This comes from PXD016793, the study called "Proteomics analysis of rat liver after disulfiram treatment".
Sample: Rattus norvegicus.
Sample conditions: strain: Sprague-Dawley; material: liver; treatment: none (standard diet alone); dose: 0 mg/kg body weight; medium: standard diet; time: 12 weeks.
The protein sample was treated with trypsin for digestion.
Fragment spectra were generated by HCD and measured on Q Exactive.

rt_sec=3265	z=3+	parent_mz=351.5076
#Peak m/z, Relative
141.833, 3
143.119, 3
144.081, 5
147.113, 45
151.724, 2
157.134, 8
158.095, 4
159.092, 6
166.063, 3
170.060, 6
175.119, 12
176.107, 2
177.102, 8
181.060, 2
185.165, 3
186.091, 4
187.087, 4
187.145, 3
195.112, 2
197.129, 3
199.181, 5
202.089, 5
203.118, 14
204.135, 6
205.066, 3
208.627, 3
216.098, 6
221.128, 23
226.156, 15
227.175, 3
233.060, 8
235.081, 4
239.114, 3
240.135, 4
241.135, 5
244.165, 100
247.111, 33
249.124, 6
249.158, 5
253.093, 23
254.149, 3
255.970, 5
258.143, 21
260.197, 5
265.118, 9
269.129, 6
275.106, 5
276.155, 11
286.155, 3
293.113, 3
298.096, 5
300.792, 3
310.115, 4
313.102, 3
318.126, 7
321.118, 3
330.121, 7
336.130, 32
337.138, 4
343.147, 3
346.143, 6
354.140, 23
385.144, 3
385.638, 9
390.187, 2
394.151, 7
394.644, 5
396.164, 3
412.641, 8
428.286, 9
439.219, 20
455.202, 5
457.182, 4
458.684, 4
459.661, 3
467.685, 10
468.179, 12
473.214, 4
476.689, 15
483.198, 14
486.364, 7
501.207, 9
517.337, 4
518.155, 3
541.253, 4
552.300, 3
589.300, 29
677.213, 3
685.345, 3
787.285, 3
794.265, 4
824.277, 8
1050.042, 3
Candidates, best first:
* DHTFLYEK (confident, 99%)
Molecular formula: C49H69N11O15 | Calculated mass: 1051.4975 Da | Intensity explained: 26% | Neutral mass: 1051.501 Da | Order not shown by the fragments: D1-H2
Ions assigned: 147.11 is y1, 235.08 is b2-H2O, 253.09 is b2, 258.14 is y2-H2O, 276.16 is y2, 336.13 is b3-H2O, 354.14 is b3, 439.22 is y3, 473.21 is a4, 483.20 is b4-H2O, 501.21 is b4, 552.30 is y4